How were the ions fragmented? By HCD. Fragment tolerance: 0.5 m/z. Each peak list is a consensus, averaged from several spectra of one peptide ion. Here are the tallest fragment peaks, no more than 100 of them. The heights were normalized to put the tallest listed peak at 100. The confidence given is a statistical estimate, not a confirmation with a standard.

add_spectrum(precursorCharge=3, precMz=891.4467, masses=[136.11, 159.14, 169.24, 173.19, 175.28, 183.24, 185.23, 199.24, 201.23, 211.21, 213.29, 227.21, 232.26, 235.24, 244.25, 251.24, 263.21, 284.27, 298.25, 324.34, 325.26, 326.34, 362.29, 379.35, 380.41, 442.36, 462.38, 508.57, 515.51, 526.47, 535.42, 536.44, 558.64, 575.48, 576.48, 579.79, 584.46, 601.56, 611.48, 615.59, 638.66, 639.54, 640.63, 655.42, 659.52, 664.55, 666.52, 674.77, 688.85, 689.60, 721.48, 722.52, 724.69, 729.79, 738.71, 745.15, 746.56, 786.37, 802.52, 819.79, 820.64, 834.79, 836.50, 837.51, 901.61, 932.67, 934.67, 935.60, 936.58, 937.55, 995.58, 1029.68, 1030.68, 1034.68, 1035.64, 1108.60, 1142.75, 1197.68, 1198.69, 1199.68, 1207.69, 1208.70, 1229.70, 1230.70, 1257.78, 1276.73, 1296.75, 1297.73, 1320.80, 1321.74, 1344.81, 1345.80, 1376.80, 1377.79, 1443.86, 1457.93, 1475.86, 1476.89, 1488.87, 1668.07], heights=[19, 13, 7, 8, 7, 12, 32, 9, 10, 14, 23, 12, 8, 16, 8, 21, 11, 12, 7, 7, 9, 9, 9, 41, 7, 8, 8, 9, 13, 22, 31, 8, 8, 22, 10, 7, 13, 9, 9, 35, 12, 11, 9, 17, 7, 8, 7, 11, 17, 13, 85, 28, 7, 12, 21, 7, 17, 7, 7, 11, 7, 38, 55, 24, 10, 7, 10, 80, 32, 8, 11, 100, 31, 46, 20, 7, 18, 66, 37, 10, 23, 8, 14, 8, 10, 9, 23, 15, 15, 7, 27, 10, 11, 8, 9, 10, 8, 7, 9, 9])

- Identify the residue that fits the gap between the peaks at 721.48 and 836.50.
  The peaks are 115.02 apart, matching aspartate (D) with residue mass 115.03.

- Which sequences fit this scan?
  LHQPVPEGWNAFVYVVDGEGVFGR
Probability correct: 99%

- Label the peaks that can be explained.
  imm. Y: 136.11
imm. W: 159.14
y1: 175.28
y2: 232.26
b2: 251.24
b3-NH3 or y3-NH3: 362.29
y3 or b3: 379.35
y5: 535.42
y5 isotope: 536.44
b5: 575.48
b5 isotope: 576.48
b10²⁺: 579.79
b11²⁺: 615.59
b6-NH3: 655.42
y6: 664.55
b12²⁺: 688.85
y7: 721.48
b13²⁺: 738.71
y8: 836.50
y8 isotope: 837.51
y9: 935.60
y10: 1034.68
y10 isotope: 1035.64
y11: 1197.68
y11 isotope: 1198.69
b11: 1229.70
b11 isotope: 1230.70
y12: 1296.75
y12 isotope: 1297.73
b12: 1376.80
b12 isotope: 1377.79
y13: 1443.86
b13: 1475.86
b13 isotope: 1476.89

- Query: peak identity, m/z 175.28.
  It is y1 at m/z 175.28: the last residue (R), charge 1+.

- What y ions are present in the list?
  y1, y2, y5, y6, y7, y8, y9, y10, y11, y12 and y13.